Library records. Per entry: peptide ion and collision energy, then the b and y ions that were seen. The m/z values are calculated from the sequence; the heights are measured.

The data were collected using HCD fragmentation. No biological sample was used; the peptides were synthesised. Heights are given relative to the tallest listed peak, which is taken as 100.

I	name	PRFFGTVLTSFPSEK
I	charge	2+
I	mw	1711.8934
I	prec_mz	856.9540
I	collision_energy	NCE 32
mz | height | annotation
147.113 | 15 | y1
254.161 | 10 | b2
276.155 | 15 | y2
363.187 | 13 | y3
403.221 | 5 | b7++
459.763 | 5 | b8++
460.240 | 100 | y4
510.287 | 3 | b9++
548.298 | 2 | b4
607.309 | 13 | y5
694.341 | 8 | y6
706.367 | 5 | b6
795.388 | 8 | y7
805.436 | 18 | b7
908.472 | 5 | y8
918.520 | 15 | b8
1019.567 | 7 | b9
1106.599 | 15 | b10
1165.610 | 2 | y11
1253.668 | 40 | b11
1437.753 | 3 | b13
1459.747 | 3 | y13
1566.795 | 5 | b14
//

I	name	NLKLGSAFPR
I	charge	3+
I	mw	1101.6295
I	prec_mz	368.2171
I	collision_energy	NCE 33
mz | height | annotation
136.589 | 5 | y2++
175.119 | 44 | y1
210.124 | 4 | y3++
228.134 | 3 | b2
272.172 | 100 | y2
419.240 | 34 | y3
438.259 | 3 | y8++
490.277 | 18 | y4
526.335 | 1 | b5
577.309 | 6 | y5
613.367 | 2 | b6
634.331 | 24 | y6
684.404 | 2 | b7
747.415 | 17 | y7
//

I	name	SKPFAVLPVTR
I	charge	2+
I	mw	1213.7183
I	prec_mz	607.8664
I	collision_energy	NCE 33
mz | height | annotation
175.119 | 4 | y1
216.134 | 20 | b2
472.288 | 42 | y4
500.303 | 56 | y9++
564.350 | 3 | y10++
585.372 | 36 | y5
684.440 | 36 | y6
743.445 | 1 | b7
755.477 | 75 | y7
902.546 | 38 | y8
999.599 | 100 | y9
//

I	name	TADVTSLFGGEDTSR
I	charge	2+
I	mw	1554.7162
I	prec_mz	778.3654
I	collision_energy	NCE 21
mz | height | annotation
173.092 | 8 | b2
175.119 | 3 | y1
262.151 | 4 | y2
288.119 | 32 | b3
363.199 | 4 | y3
387.187 | 28 | b4
478.226 | 8 | y4
488.235 | 20 | b5
575.267 | 9 | b6
585.275 | 3 | y11++
607.268 | 6 | y5
634.810 | 3 | y12++
664.290 | 24 | y6
688.351 | 21 | b7
692.323 | 8 | y13++
721.311 | 96 | y7
835.420 | 19 | b8
868.380 | 100 | y8
892.441 | 5 | b9
949.463 | 1 | b10
981.464 | 22 | y9
1068.496 | 39 | y10
1078.505 | 3 | b11
1169.543 | 47 | y11
1193.532 | 1 | b12
1268.612 | 5 | y12
1383.639 | 6 | y13
//

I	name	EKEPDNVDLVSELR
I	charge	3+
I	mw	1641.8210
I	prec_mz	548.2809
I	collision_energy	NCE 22
mz | height | annotation
175.119 | 1 | y1
252.642 | 3 | y4++
288.203 | 6 | y2
302.177 | 9 | y5++
357.159 | 1 | b6++
358.719 | 6 | y6++
387.187 | 2 | b3
406.693 | 8 | b7++
416.232 | 3 | y7++
417.246 | 9 | y3
464.206 | 8 | b8++
465.766 | 2 | y8++
504.278 | 100 | y4
520.748 | 21 | b9++
570.283 | 11 | b10++
599.267 | 1 | b5
603.346 | 61 | y5
613.799 | 2 | b11++
628.828 | 2 | y11++
693.349 | 1 | y12++
713.310 | 11 | b6
716.430 | 22 | y6
812.378 | 5 | b7
831.457 | 41 | y7
927.405 | 17 | b8
1040.490 | 12 | b9
//

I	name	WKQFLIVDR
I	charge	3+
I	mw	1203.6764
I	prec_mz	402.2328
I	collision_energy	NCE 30
mz | height | annotation
158.094 | 3 | b2++
175.119 | 44 | y1
290.146 | 19 | y2
315.182 | 7 | b2
389.214 | 100 | y3
443.240 | 8 | b3
502.298 | 93 | y4
509.806 | 3 | y8++
590.309 | 15 | b4
615.382 | 9 | y5
703.393 | 11 | b5
762.451 | 4 | y6
//

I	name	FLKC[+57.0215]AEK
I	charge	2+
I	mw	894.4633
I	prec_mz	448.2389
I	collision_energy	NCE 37
mz | height | annotation
147.113 | 64 | y1
261.160 | 8 | b2
276.155 | 15 | y2
318.163 | 6 | y5++
347.193 | 32 | y3
374.705 | 6 | y6++
507.223 | 100 | y4
549.285 | 6 | b4
620.323 | 8 | b5
635.318 | 93 | y5
748.402 | 31 | y6
//